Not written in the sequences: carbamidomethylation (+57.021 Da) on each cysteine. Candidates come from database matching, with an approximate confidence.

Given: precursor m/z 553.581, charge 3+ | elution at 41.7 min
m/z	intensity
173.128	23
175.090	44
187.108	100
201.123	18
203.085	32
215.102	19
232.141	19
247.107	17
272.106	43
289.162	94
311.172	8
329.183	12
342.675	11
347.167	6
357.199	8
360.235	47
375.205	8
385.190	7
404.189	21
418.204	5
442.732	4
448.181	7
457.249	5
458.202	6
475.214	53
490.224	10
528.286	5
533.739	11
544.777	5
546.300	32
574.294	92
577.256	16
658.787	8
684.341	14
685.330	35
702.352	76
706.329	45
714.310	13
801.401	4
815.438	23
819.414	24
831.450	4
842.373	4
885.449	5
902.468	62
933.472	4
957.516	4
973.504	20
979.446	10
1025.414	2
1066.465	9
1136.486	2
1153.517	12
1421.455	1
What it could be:
1. DVQYSSCLCAN(deam)GRK | high, 98%
Mods: deamidation on N11
Elemental formula: C66H107N21O25S2
Monoisotopic mass: 1657.7188 Da
Share of listed intensity explained: 31%
Residues whose order the peaks leave open: D1-V2, A10-N11, G12-K14
Labelled peaks:
360.235	y3
546.300	y5
706.329	y6
819.414	y7
979.446	y8
490.224	y8^2+
1066.465	y9
533.739	y9^2+
1153.517	y10
577.256	y10^2+
658.787	y11^2+
215.102	b2
457.249	y4-H2O
1136.486	y10-NH3
714.310	y12-NH3^2+
187.108	a2

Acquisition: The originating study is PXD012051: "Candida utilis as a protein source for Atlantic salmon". This one is from Salmo salar. Recorded for this sample: material: blood plasma. Digested with trypsin. Mass spectrometer: Q Exactive.